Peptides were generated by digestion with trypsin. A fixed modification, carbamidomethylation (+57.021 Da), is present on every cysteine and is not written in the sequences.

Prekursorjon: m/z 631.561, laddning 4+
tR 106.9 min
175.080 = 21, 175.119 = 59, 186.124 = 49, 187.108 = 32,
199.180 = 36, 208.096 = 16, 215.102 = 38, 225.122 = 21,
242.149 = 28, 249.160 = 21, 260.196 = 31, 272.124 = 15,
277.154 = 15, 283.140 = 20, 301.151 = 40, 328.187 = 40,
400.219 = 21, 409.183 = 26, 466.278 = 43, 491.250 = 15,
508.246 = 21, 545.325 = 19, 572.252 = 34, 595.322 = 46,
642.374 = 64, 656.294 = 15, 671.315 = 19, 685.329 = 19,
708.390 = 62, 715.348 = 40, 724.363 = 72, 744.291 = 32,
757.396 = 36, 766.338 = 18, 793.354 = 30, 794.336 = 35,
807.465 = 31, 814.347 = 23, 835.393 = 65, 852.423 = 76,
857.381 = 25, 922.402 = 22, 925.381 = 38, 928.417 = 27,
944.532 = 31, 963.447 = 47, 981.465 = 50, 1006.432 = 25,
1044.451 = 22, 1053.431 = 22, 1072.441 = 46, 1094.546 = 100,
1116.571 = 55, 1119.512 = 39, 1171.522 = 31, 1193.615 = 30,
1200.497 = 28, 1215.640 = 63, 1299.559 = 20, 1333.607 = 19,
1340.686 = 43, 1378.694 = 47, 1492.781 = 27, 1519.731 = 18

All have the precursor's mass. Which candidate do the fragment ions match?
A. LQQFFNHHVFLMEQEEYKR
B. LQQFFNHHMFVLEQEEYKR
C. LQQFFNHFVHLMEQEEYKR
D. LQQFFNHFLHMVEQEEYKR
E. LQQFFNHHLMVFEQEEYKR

B. Matched fragment ions of the b and y series: 8 for A, 12 for B, 7 for C, 7 for D and 8 for E.

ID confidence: confident
Fragment ions:
1094.546	y8
852.423	y6
724.363	y5
835.393	y6-NH3
175.119	y1
981.465	y7
963.447	y7-H2O
595.322	y4
466.278	y3
1340.686	y10
715.348	b11++
1193.615	y9
242.149	b2
225.122	b2-NH3
491.250	y11+++
Likely interfering peptide: GKDVLYVGDHVYGDILK/3 at m/z 631.00, with b2 186.124, y2 260.196, b3 301.151, b4 400.219, y6 708.390, y7 807.465, y10 1116.571, y11 1215.640, y12 1378.694